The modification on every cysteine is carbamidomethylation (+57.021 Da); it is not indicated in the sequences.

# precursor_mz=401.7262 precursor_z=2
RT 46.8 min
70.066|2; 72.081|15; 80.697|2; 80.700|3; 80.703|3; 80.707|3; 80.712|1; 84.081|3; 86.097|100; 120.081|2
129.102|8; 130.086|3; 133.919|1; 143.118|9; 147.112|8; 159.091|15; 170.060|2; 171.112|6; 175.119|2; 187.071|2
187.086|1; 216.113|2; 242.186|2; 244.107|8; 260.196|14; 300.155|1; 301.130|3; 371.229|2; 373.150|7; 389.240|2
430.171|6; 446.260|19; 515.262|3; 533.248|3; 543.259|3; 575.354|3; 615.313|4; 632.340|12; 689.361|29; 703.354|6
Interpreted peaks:
- 84.08: imm(K-NH3)
- 86.10: imm(L/I)
- 129.10: y1-H2O
- 130.09: y1-NH3
- 143.12: a2
- 147.11: y1
- 159.09: imm(W)
- 171.11: b2
- 187.07: int GE
- 216.11: int GW-CO
- 242.19: y2-H2O
- 244.11: int GW
- 260.20: y2
- 300.16: int GEL
- 301.13: int GWG
- 371.23: y3-H2O
- 373.15: int WGE
- 389.24: y3
- 430.17: int GWGE
- 446.26: y4
- 515.26: a5
- 543.26: b5
- 615.31: y5-NH3
- 632.34: y5
- 689.36: y6
Interpretation: LGWGELK 0.99
PTMs: none
Chemical formula: C38H59N9O10
Matched intensity: 84%
Backbone bonds with an ion: 6 of 6
Taxon: Schistosoma mansoni
Observed mass: 801.438 Da
Order not fixed by the main ion series: none

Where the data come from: The sample originates from Schistosoma mansoni. Experimental condition: material: esophageal fragment of adult worm; time: adult, 45 days after mouse infection. The proteins had been digested by trypsin. Analysis was carried out on Q Exactive HF.